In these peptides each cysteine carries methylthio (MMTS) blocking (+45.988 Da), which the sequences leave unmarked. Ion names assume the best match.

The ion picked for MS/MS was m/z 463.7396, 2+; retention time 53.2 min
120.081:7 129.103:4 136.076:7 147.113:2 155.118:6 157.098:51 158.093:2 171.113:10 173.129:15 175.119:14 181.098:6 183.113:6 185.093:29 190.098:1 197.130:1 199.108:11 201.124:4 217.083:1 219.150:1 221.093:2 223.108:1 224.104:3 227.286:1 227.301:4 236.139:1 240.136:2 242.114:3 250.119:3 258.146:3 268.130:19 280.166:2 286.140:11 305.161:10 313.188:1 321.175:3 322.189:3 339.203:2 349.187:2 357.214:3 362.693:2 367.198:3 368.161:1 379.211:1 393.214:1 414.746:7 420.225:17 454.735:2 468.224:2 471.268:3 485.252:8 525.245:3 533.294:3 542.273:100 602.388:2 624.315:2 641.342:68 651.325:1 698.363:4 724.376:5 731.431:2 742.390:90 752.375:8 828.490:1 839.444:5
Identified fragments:
immonium F: 120.081
immonium Y: 136.076
a2: 157.098
y1-17: 158.093
int(PT-28): 171.113
int(TV-28): 173.129
y1: 175.119
int(PT-18): 181.098
int(TV-18): 183.113
b2: 185.093
int(PT): 199.108
int(TV): 201.124
int(GY): 221.093
a3: 258.146
b3-18: 268.130
b3: 286.140
y2-17: 305.161
y5(2+): 321.175
y2: 322.189
y6-18(2+): 362.693
b4-18: 367.198
int(GYF): 368.161
y7(2+): 420.225
precursor-18(2+): 454.735
y3-17: 468.224
y3: 485.252
y4-17: 525.245
y4: 542.273
y5-17: 624.315
y5: 641.342
y6-18: 724.376
y6: 742.390
y7: 839.444
ID: SPTVGYFR (confidence 0.99)
Modifications: none
Precursor mass error: -1.2 ppm
Bond coverage: 7 of 7
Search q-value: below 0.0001
Termini: one end was not made by the enzyme
Order not fixed by the main ion series: none

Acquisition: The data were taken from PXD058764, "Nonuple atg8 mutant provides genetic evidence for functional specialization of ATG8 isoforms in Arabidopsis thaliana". Sampled organism(s): Arabidopsis thaliana. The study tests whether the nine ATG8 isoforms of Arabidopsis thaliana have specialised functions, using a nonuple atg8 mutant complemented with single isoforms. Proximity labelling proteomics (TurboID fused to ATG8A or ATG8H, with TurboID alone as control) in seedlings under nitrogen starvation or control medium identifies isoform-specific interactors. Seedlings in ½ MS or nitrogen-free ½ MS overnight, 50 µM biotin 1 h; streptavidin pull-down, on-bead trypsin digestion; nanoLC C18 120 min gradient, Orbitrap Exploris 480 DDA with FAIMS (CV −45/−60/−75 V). Proteins were digested with trypsin. Fragmentation by HCD; spectra measured on Orbitrap Exploris 480.